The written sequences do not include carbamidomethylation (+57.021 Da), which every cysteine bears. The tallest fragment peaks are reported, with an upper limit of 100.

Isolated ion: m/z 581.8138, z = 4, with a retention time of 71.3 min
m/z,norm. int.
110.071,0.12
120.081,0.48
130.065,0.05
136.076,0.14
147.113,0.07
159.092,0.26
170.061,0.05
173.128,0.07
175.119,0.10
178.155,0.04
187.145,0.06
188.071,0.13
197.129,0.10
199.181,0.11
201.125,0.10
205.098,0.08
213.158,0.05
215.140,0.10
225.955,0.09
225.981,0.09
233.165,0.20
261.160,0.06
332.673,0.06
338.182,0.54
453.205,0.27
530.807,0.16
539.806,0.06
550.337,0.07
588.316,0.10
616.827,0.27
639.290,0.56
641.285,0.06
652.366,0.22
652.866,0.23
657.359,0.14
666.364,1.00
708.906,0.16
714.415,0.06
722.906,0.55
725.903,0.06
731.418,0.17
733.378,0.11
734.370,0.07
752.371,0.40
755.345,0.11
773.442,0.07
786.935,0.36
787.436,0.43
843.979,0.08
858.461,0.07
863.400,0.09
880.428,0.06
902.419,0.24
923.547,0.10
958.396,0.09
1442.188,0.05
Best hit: RPWVLASLHN(+0.98)GVIQLWDYR
Certainty: 0.98
Other possibilities: none
Formula: C109H162N30O27 | Monoisotopic mass: 2323.2226 Da | Explained intensity: 62% | Observed mass: 2323.226 Da
Peak annotations:
110.071: Imm-H
136.076: Imm-Y
159.092: Imm-W
173.128: SL-CO internal
175.119: y1
201.125: SL internal
213.158: VL internal
338.182: y2
453.205: y3
530.807: b9 2+
588.316: b10 2+
616.827: b11 2+
639.290: y4
657.359: b12-H2O 2+
666.364: b12 2+
722.906: b13 2+
734.370: y5-H2O
752.371: y5
786.935: b14 2+
787.436: b14 2+ M+1
863.400: y6-NH3
880.428: y6
923.547: b8

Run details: Source species: Scophthalmus maximus. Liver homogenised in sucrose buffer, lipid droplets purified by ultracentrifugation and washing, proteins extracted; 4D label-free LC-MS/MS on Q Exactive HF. Experimental condition: material: liver lipid droplets; time: 48 hours post-injection; treatment: PBS injection (control). Protein digestion was performed with trypsin. For these measurements the instrument was Q Exactive HF and fragmentation was done by HCD.